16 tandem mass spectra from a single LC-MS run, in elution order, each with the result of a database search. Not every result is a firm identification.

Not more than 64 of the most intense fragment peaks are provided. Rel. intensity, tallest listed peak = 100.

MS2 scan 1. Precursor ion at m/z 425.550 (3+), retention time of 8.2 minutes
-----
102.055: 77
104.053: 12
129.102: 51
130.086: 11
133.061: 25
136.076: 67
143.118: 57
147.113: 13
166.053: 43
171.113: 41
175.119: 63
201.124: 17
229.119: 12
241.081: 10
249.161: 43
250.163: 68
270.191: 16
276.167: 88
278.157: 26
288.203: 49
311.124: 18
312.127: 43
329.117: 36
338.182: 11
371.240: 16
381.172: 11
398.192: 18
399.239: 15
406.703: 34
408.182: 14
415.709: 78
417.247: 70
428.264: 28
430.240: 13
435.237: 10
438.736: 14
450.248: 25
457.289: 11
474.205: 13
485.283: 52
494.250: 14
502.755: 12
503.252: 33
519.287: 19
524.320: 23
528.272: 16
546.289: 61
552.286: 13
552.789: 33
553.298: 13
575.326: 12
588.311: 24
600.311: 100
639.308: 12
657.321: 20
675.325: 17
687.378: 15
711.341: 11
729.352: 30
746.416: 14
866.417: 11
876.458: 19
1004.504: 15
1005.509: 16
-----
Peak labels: 102.06 -> imm(E); 175.12 -> y1+; 270.19 -> b2+; 288.20 -> y2+; 371.24 -> b3+; 399.24 -> y3-H2O+; 417.25 -> y3+; 428.26 -> b4+; 457.29 -> a5+; 485.28 -> b5+; 528.27 -> y4-H2O+; 546.29 -> y4+; 600.31 -> b6+; 657.32 -> y5-H2O+; 675.33 -> y5+; 711.34 -> b7-H2O+; 729.35 -> b7+
Candidate peptides: {"RLTGGDEEELR": "very high"}

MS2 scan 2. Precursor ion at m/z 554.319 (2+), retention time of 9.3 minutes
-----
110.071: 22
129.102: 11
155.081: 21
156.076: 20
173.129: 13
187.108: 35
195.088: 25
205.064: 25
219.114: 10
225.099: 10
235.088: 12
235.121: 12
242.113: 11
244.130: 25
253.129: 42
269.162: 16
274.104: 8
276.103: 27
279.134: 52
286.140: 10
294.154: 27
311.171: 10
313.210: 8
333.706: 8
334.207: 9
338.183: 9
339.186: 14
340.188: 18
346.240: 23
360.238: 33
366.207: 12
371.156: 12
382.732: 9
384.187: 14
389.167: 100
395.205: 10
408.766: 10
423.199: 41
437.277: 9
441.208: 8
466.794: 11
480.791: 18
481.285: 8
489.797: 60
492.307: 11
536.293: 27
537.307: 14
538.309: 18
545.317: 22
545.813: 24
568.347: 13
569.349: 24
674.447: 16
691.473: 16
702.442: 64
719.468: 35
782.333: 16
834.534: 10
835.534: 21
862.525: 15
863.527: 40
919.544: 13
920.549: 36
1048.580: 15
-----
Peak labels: 242.11 -> internal PGS; 274.10 -> y3-H2O+; 313.21 -> b2+; 360.24 -> b6++; 371.16 -> y4-H2O+; 389.17 -> y4+; 408.77 -> b7++; 437.28 -> b8++; 480.79 -> b9++; 492.31 -> b4-NH3+; 545.32 -> precursor-H2O++; 691.47 -> a6+; 702.44 -> b6-NH3+; 719.47 -> b6+
Candidate peptides: {"RRPVPIPGSE": "very high"}

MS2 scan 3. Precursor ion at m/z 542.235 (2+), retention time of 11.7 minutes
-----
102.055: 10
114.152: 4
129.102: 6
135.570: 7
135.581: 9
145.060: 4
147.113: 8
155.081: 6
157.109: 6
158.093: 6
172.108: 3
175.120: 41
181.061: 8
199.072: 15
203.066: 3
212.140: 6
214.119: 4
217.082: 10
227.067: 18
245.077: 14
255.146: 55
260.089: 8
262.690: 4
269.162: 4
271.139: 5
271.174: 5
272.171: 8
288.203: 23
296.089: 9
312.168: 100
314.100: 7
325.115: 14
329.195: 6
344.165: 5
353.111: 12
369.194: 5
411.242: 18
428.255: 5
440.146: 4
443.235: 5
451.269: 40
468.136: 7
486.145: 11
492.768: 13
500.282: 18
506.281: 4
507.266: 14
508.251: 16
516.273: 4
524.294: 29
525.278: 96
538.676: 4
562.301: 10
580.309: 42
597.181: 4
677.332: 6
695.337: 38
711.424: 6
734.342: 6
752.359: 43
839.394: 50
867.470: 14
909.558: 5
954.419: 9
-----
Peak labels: 102.06 -> a1+; 157.11 -> y1-H2O+; 158.09 -> y1-NH3+; 175.12 -> y1+; 217.08 -> a2+; 227.07 -> b2-H2O+; 245.08 -> b2+; 260.09 -> internal DSG; 271.17 -> y2-NH3+; 288.20 -> y2+; 314.10 -> b3-H2O+; 451.27 -> y3+; 486.15 -> b5-H2O+; 562.30 -> y4-H2O+; 580.31 -> y4+; 677.33 -> y5-H2O+; 695.34 -> y5+; 734.34 -> y6-H2O+; 752.36 -> y6+; 839.39 -> y7+; 954.42 -> y8+
Candidate peptides: {"EDSGDEYLR": "very high"}

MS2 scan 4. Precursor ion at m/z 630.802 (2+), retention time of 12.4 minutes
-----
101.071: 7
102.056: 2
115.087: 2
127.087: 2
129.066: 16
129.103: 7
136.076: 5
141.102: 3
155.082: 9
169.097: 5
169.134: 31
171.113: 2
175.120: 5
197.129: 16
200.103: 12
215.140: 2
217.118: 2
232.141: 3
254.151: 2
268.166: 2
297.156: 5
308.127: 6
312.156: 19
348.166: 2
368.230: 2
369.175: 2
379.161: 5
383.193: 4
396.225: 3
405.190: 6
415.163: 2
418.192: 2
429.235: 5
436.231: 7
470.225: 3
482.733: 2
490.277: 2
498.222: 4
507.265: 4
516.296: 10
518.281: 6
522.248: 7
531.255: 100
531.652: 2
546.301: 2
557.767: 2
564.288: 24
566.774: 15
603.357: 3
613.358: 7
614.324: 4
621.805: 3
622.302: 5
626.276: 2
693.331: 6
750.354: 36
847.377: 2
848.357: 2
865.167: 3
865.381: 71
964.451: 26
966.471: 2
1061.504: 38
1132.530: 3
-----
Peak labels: 101.07 -> a2+; 102.06 -> imm(E); 129.07 -> b2+; 141.10 -> internal AP-CO; 169.10 -> internal AP; 169.13 -> internal PV-CO; 175.12 -> y1+; 197.13 -> internal PV; 200.10 -> b3+; 232.14 -> y2+; 268.17 -> internal APV; 297.16 -> b4+; 312.16 -> internal PVD; 368.23 -> a5+; 369.18 -> internal PVDG; 383.19 -> internal APVD; 396.23 -> b5+; 436.23 -> y4+; 482.73 -> y10++; 498.22 -> internal PVDGE; 507.27 -> y5+; 522.25 -> y11-H2O++; 531.26 -> y11++; 557.77 -> y12-H2O++; 564.29 -> y6+; 566.77 -> y12++; 693.33 -> y7+; 750.35 -> y8+; 847.38 -> y9-H2O+; 848.36 -> y9-NH3+; 865.38 -> y9+; 964.45 -> y10+; 1061.50 -> y11+; 1132.53 -> y12+
Candidate peptides: {"GAAPVDGEGAGFGR": "very high"}

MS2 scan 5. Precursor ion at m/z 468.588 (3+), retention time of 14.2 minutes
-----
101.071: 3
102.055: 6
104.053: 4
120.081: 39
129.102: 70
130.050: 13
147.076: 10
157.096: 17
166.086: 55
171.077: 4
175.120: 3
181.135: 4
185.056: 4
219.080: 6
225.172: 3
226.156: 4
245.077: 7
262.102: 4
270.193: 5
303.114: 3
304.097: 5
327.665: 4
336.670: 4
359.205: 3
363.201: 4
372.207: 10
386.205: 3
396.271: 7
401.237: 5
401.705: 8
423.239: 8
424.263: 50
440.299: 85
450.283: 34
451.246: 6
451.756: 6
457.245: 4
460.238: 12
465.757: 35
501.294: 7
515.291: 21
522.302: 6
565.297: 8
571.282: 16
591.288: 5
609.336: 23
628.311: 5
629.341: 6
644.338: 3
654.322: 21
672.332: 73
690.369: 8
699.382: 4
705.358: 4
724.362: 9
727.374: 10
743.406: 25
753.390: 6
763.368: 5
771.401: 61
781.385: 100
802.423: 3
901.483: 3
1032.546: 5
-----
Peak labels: 101.07 -> imm(Q); 102.06 -> imm(E); 130.05 -> y1-NH3+; 147.08 -> y1+; 226.16 -> b2+; 245.08 -> y2-NH3+; 262.10 -> y2+; 401.24 -> b7++; 457.25 -> b8-NH3++; 465.76 -> b8++; 515.29 -> b9++; 629.34 -> b11++
Candidate peptides: {"KPPIIDHEVIDQ": "moderate"}

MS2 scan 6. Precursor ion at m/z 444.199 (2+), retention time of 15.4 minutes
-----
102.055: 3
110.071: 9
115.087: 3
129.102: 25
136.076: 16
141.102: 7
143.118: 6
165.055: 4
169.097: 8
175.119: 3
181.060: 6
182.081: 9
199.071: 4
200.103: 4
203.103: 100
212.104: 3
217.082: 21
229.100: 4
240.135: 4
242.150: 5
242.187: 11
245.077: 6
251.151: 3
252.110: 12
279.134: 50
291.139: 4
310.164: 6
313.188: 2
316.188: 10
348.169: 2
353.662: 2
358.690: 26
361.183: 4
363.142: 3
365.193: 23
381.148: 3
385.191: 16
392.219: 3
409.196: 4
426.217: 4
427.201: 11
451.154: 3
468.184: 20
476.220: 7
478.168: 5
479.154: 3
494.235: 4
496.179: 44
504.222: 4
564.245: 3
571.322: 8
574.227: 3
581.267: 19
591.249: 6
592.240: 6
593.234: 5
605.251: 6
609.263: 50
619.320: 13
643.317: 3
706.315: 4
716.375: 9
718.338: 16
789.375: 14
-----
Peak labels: 102.06 -> imm(E); 110.07 -> imm(H); 136.08 -> imm(Y); 182.08 -> y1+; 217.08 -> a2+; 245.08 -> b2+; 279.13 -> y2+; 353.66 -> b6++; 365.19 -> internal NHL; 392.22 -> y3+; 468.18 -> a4+; 478.17 -> b4-H2O+; 479.15 -> b4-NH3+; 494.24 -> internal ENHL; 496.18 -> b4+; 581.27 -> a5+; 591.25 -> b5-H2O+; 592.24 -> b5-NH3+; 609.26 -> b5+; 643.32 -> y5+; 706.32 -> b6+
Candidate peptides: {"DENHLPY": "high"}

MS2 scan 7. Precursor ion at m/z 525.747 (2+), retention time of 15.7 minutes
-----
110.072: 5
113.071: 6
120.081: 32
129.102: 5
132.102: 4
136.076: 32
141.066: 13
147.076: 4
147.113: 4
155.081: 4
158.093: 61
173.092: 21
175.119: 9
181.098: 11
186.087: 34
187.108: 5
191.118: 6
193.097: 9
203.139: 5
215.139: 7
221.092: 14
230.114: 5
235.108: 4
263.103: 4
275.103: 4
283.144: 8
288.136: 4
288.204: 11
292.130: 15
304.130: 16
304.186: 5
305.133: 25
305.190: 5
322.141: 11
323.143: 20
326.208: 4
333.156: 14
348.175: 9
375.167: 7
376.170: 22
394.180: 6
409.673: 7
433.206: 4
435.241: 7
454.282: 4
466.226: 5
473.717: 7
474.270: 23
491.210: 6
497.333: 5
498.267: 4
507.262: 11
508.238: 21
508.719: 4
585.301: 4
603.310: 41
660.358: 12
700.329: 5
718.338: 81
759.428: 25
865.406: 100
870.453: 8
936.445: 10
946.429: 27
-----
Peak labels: 120.08 -> imm(F); 158.09 -> a2+; 175.12 -> y1+; 186.09 -> b2+; 235.11 -> internal FD-CO; 263.10 -> internal FD; 288.20 -> y2+; 333.16 -> b3+; 433.21 -> y7++; 474.27 -> y4+; 585.30 -> y5-H2O+; 603.31 -> y5+; 700.33 -> y6-H2O+; 718.34 -> y6+; 865.41 -> y7+; 936.45 -> y8+
Candidate peptides: {"NAFDEGELR": "very high"}

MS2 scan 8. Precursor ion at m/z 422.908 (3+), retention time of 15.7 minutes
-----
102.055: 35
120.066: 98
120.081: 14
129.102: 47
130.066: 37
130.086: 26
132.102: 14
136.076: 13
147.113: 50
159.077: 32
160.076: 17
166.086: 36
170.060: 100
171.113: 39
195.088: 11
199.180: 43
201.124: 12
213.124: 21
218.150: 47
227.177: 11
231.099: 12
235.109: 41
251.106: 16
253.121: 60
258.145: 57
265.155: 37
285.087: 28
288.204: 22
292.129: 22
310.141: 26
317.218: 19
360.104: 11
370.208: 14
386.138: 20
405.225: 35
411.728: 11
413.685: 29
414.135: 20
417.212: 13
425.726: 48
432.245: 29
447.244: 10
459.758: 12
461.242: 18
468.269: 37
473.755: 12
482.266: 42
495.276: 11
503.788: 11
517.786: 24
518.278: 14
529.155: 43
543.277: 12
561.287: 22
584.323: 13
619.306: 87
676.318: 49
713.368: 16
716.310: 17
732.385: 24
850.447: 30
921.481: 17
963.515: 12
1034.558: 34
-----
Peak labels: 102.06 -> y1-H2O+; 120.07 -> y1+; 417.21 -> b7-NH3++; 425.73 -> b7++; 473.76 -> b8-NH3++; 482.27 -> b8++; 517.79 -> b9++; 561.29 -> y10-NH3++; 850.45 -> b7+; 963.52 -> b8+; 1034.56 -> b9+
Candidate peptides: {"KILHDDQLAIT": "low"}

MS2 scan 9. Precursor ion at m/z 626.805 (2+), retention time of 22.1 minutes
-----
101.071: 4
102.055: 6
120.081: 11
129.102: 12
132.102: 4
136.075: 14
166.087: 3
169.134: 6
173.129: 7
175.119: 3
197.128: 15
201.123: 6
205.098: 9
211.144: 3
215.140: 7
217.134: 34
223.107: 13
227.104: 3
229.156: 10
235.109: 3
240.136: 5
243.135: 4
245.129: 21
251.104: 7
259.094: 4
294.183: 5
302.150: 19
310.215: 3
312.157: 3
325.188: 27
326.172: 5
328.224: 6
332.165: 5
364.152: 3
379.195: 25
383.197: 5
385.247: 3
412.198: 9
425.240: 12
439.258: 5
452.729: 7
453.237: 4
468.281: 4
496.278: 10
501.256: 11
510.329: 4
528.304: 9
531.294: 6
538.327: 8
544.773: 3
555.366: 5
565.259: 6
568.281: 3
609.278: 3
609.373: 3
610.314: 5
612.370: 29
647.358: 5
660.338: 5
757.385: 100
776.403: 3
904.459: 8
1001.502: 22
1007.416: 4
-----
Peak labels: 102.06 -> imm(E); 120.08 -> imm(F); 136.08 -> imm(Y); 175.12 -> y1+; 223.11 -> a2+; 251.10 -> b2+; 379.20 -> y6++; 452.73 -> y7++; 501.26 -> y8++; 531.29 -> y4+; 544.77 -> y9++; 660.34 -> y5+; 757.39 -> y6+; 904.46 -> y7+; 1001.50 -> y8+
Candidate peptides: {"YSPFPEEINR as its M+1 isotope": "very high"}

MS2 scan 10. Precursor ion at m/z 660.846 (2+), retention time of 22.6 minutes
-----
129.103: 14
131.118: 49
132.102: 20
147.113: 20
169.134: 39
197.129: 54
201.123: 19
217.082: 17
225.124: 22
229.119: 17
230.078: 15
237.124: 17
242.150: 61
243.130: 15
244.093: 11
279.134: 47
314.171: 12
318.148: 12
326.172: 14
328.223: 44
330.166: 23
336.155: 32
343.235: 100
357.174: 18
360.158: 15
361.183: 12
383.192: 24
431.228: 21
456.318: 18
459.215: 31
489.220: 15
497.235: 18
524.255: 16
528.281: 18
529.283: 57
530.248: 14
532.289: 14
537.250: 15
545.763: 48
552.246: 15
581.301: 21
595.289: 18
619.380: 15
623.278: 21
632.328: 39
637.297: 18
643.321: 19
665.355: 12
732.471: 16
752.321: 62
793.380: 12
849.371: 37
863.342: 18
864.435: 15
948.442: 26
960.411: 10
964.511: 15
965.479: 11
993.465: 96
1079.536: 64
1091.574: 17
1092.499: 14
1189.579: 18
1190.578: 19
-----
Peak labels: 132.10 -> y1+; 225.12 -> b2-NH3+; 242.15 -> b2+; 326.17 -> internal EPV; 328.22 -> y3+; 357.17 -> b3+; 497.24 -> b9++; 537.25 -> b10-NH3++; 545.76 -> b10++; 595.29 -> b11++; 665.36 -> y6+; 793.38 -> b7+; 964.51 -> y9+; 993.47 -> b9+; 1079.54 -> y10+; 1189.58 -> b11+; 1190.58 -> y11-NH3+
Candidate peptides: {"LQDGELHAEPVL": "very high"}

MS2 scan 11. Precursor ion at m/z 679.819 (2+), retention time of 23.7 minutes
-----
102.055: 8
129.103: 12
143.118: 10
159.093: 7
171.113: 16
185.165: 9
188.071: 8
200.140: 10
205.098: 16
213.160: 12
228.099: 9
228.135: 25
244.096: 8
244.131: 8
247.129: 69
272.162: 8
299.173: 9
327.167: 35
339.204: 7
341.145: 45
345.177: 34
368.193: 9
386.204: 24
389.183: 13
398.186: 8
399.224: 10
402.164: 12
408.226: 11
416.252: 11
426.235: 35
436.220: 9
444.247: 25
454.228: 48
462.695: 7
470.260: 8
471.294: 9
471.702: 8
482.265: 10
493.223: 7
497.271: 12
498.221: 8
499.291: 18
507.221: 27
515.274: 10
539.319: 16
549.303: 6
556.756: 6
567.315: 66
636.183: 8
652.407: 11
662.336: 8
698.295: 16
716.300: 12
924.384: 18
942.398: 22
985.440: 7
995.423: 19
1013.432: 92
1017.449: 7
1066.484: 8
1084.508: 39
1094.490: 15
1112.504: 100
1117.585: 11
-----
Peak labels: 102.06 -> imm(E); 159.09 -> imm(W); 247.13 -> y2+; 399.22 -> y4-H2O+; 462.70 -> b7-H2O++; 471.70 -> b7++; 498.22 -> b8-H2O++; 507.22 -> b8++; 556.76 -> b9++; 698.30 -> b5-H2O+; 716.30 -> b5+; 924.38 -> b7-H2O+; 942.40 -> b7+; 985.44 -> a8+; 995.42 -> b8-H2O+; 1013.43 -> b8+; 1084.51 -> a9+; 1094.49 -> b9-H2O+; 1112.50 -> b9+
Candidate peptides: {"DWEREPEAVLD": "low"}

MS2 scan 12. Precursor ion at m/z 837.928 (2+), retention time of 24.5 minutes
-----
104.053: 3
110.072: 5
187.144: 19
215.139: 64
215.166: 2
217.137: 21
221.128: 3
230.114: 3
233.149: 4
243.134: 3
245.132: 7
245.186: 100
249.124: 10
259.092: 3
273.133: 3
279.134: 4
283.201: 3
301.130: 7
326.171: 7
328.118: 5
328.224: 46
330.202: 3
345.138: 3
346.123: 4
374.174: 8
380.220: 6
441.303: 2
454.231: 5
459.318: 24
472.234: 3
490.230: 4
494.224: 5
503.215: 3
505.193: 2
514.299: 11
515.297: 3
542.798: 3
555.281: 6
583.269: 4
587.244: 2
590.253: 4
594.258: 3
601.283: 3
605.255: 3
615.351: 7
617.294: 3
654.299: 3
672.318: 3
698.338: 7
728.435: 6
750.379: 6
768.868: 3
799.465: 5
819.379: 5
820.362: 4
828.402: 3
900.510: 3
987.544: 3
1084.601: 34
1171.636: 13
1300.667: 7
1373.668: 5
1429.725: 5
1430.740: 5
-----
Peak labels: 104.05 -> imm(M); 217.14 -> a2+; 245.13 -> b2+; 346.12 -> internal EES; 374.17 -> b3+; 503.22 -> b4+; 514.30 -> y4+; 542.80 -> y10++; 590.25 -> b5+; 615.35 -> y5+; 728.44 -> y6+; 799.47 -> y7+; 900.51 -> y8+; 987.54 -> y9+; 1084.60 -> y10+; 1171.64 -> y11+; 1300.67 -> y12+; 1429.73 -> y13+; 1430.74 -> y13+ iso1
Candidate peptides: {"MIEESPSTALTPELR as its M+1 isotope": "very high"}

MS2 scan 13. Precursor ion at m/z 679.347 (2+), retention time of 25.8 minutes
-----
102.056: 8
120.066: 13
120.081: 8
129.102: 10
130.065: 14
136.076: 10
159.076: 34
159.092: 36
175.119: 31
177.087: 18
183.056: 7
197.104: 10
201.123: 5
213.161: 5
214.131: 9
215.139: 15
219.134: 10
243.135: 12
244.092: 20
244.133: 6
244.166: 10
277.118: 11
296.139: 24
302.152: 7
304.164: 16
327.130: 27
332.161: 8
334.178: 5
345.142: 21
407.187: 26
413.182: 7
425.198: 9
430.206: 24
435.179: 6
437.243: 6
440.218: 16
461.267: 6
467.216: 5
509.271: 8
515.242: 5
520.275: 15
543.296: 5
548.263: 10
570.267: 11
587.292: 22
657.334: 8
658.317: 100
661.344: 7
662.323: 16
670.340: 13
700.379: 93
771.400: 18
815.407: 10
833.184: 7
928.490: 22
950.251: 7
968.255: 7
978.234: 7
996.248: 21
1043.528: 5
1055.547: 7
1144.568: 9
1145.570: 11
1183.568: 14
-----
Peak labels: 102.06 -> imm(E); 159.09 -> imm(W); 175.12 -> y1+; 197.10 -> b2-NH3+; 214.13 -> b2+; 304.16 -> y2+; 413.18 -> b4-NH3+; 430.21 -> b4+; 543.30 -> b5+; 570.27 -> y4-NH3+; 587.29 -> y4+; 658.32 -> b6+; 670.34 -> precursor-H2O++; 700.38 -> y5+; 771.40 -> b7+; 815.41 -> y6+; 928.49 -> y7+; 1043.53 -> y8+; 1144.57 -> y9+; 1145.57 -> y9+ iso1; 1183.57 -> b10+
Candidate peptides: {"GRTDIDLPWER": "very high"}

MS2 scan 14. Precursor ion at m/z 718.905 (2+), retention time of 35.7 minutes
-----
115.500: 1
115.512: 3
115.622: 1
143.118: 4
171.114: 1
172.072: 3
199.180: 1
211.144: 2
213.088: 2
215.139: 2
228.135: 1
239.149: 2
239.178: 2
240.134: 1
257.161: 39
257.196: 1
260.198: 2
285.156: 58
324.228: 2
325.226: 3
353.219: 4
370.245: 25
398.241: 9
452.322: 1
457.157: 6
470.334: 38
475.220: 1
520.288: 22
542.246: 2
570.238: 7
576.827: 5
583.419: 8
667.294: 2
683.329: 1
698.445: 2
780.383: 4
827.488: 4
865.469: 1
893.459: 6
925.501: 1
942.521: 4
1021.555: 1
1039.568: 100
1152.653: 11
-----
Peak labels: 143.12 -> internal GI-CO; 171.11 -> internal GI; 172.07 -> b3+; 211.14 -> internal IP; 213.09 -> internal PD; 228.14 -> internal GGI; 257.16 -> a4+; 260.20 -> y2+; 285.16 -> b4+; 324.23 -> internal IIP; 370.25 -> a5+; 398.24 -> b5+; 452.32 -> y4-H2O+; 457.16 -> internal PDED; 470.33 -> y4+; 520.29 -> y9++; 570.24 -> internal PDEDI; 576.83 -> y10++; 583.42 -> y5+; 667.29 -> internal PDEDIP; 698.45 -> y6+; 827.49 -> y7+; 942.52 -> y8+; 1021.56 -> y9-H2O+; 1039.57 -> y9+; 1152.65 -> y10+
Candidate peptides: {"GGGIIPDEDIPLLK": "very high"}

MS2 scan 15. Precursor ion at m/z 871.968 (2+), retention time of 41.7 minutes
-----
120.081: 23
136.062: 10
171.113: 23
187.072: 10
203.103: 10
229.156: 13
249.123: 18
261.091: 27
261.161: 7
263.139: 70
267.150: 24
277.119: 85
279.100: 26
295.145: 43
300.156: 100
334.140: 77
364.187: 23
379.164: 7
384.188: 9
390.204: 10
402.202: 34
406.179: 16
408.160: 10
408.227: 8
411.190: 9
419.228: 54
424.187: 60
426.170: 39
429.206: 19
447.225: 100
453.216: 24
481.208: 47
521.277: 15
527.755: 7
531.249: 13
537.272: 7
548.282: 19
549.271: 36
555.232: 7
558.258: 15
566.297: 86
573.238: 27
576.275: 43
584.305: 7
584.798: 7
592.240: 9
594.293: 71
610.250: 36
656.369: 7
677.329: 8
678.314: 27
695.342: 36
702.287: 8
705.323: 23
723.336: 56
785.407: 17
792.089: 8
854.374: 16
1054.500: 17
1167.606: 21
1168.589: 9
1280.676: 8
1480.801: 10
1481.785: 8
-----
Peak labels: 120.08 -> imm(F); 187.07 -> b2+; 263.14 -> y2+; 300.16 -> b3+; 364.19 -> y3+; 411.19 -> b4-H2O+; 429.21 -> b4+; 527.76 -> b10++; 584.31 -> b11++; 656.37 -> b6+; 785.41 -> b7+; 1054.50 -> b10+; 1167.61 -> b11+; 1280.68 -> b12+; 1480.80 -> b14+
Candidate peptides: {"DALEKVEPGDILVTPF": "very high"}

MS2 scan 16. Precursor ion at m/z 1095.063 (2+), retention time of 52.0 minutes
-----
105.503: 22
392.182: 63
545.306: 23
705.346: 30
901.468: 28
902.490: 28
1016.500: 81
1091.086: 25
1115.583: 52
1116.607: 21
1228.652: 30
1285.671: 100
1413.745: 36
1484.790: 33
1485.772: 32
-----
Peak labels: 392.18 -> b3+; 545.31 -> y4+; 705.35 -> b6+; 901.47 -> y7+; 1016.50 -> y8+; 1115.58 -> y9+; 1228.65 -> y10+; 1285.67 -> y11+; 1413.75 -> y12+; 1484.79 -> y13+
Candidate peptides: {"LYDLAEAQGLVDQVEQELR": "very high"}

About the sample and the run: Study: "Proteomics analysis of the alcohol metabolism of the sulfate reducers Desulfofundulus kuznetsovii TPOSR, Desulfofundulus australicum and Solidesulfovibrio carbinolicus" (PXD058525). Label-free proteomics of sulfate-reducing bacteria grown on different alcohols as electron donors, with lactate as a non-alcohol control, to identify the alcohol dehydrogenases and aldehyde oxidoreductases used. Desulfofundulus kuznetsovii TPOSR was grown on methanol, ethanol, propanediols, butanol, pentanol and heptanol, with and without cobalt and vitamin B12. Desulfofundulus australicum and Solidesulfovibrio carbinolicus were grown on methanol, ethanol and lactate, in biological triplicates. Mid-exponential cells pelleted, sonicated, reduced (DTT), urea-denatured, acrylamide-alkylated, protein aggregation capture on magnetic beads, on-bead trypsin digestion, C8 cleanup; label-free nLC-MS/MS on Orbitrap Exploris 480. Experimental condition: organism: Desulfofundulus kuznetsovii; strain: TPOSR; material: cells; genotype: wild type; treatment: electron donor: butanol; dose: 5 mM; medium: sulfate basal medium with cobalt and vitamin B12; time: mid-exponential phase; setting: 55 °C. Protease for the digest: trypsin. Acquisition: HCD on Orbitrap Exploris 480.